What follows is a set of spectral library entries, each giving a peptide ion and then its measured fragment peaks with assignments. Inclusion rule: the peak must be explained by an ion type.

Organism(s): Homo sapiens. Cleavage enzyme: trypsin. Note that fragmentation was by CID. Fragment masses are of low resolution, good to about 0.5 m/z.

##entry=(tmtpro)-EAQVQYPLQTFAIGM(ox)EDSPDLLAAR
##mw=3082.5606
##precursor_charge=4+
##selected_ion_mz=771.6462
m/z | Rel. Int. [%] | Ion
:--- | :--- | :---
246.2 | 11 | y2
317.2 | 31 | y3
378.2 | 12 | y7²⁺
430.2 | 23 | y4
617.3 | 21 | y11²⁺ or b8²⁺
633.3 | 98 | b3
634.3 | 26 | b3 M+1
645.8 | 26 | y12²⁺
658.3 | 18 | y6
702.3 | 15 | y13²⁺
732.5 | 41 | b4
733.3 | 15 | b4 M+1
755.5 | 75 | y7
756.4 | 29 | y7 M+1
841.4 | 31 | b12²⁺
860.5 | 66 | b5
861.5 | 35 | b5 M+1
898.0 | 33 | b13²⁺
925.9 | 10 | y17²⁺ or b14²⁺
957.5 | 27 | y9
958.5 | 18 | y9 M+1
1023.5 | 64 | b6
1031.5 | 100 | y19²⁺
1086.5 | 12 | y10
1113.0 | 52 | y20²⁺
1177.0 | 18 | y21²⁺
1290.6 | 12 | y12
//
Probability correct: 99%

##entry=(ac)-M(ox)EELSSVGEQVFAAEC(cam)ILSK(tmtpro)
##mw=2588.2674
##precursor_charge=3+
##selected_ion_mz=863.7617
m/z | Rel. Int. [%] | Ion
:--- | :--- | :---
451.2 | 57 | y1
452.2 | 9 | y1 M+1
538.3 | 38 | y2
539.5 | 8 | y2 M+1
561.2 | 24 | b4
648.2 | 24 | b5
649.2 | 9 | b5 M+1
651.4 | 31 | y3
652.4 | 8 | y3 M+1
717.2 | 9 | b6-H2O
764.5 | 14 | y4
816.4 | 100 | b7-H2O
817.4 | 15 | b7-H2O M+1
834.3 | 17 | b7
850.4 | 12 | y12²⁺
878.3 | 9 | y13²⁺
924.4 | 9 | y5
928.0 | 19 | y14²⁺
971.5 | 14 | y15²⁺
1015.0 | 36 | y16²⁺
1026.4 | 10 | b18²⁺
1053.6 | 10 | y6
1069.9 | 11 | b19²⁺
1072.0 | 9 | y17²⁺
1200.9 | 12 | y19²⁺
1536.7 | 9 | b14
//
Probability correct: 99%

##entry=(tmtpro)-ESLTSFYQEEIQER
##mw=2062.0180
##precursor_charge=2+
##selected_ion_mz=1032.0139
m/z | Rel. Int. [%] | Ion
:--- | :--- | :---
434.2 | 39 | b1
521.3 | 23 | b2
545.3 | 32 | y4
634.4 | 33 | b3
674.4 | 34 | y5
735.4 | 33 | b4
803.4 | 25 | y6
822.4 | 24 | b5
914.4 | 46 | y7-NH3
931.5 | 28 | y7
951.5 | 24 | b6-H2O
952.5 | 13 | b6-H2O M+1
969.5 | 34 | b6
1023.0 | 44 | prec-H2O²⁺
1094.5 | 52 | y8
1132.6 | 33 | b7
1241.6 | 38 | y9
1328.6 | 67 | y10
1329.6 | 23 | y10 M+1
1389.7 | 39 | b9
1429.6 | 73 | y11
1430.7 | 29 | y11 M+1
1518.7 | 43 | b10
1542.7 | 20 | y12
1629.8 | 100 | y13
1630.8 | 34 | y13 M+1
1888.9 | 33 | b13
1889.9 | 19 | b13 M+1
//
Probability correct: 99%